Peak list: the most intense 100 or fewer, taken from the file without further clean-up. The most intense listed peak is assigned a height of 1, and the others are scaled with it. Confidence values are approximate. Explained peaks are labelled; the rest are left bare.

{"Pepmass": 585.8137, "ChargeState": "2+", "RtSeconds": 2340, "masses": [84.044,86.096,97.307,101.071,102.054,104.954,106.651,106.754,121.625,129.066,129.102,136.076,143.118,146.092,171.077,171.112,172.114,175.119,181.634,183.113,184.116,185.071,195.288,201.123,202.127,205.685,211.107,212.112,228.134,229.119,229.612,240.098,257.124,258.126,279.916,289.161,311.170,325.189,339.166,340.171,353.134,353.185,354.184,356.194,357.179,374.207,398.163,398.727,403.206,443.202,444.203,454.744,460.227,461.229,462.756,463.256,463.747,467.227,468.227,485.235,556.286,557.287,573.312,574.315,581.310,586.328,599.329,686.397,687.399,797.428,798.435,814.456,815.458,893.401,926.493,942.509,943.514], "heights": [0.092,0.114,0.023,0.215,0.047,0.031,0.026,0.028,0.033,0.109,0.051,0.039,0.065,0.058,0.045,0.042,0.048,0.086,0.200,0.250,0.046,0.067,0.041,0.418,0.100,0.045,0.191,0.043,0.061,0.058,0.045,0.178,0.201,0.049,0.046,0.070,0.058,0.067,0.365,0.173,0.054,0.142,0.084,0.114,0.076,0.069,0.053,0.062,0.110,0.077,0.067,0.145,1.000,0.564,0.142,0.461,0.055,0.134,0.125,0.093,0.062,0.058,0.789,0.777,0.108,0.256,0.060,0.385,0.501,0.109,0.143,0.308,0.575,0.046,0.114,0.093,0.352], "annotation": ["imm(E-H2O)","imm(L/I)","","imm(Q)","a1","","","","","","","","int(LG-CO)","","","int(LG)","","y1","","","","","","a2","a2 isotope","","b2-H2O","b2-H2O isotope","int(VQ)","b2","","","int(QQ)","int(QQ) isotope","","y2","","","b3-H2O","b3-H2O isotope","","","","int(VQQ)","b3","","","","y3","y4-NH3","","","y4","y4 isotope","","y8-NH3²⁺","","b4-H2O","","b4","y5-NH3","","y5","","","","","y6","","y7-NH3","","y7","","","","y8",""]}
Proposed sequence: EVQQLLGNNR 99%
Modifications: none | Elemental formula: C48H83N17O17 | Calculated mass: 1169.6153 Da | Intensity explained: 55% | Bonds covered: 8 of 9 | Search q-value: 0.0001 | Measured neutral mass: 1169.613 Da | Specificity: one end was not made by the enzyme | Residues whose order the peaks leave open: E1-V2

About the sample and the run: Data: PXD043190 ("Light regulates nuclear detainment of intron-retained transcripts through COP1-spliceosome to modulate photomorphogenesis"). Sampled organism(s): Arabidopsis thaliana. Conditions of this sample: genotype: DCS1 overexpression (YFP tag); treatment: immunoprecipitation bait DCS1 (YFP tag). The peptides result from digestion with trypsin. Mass spectrometer Orbitrap Fusion, fragmentation HCD.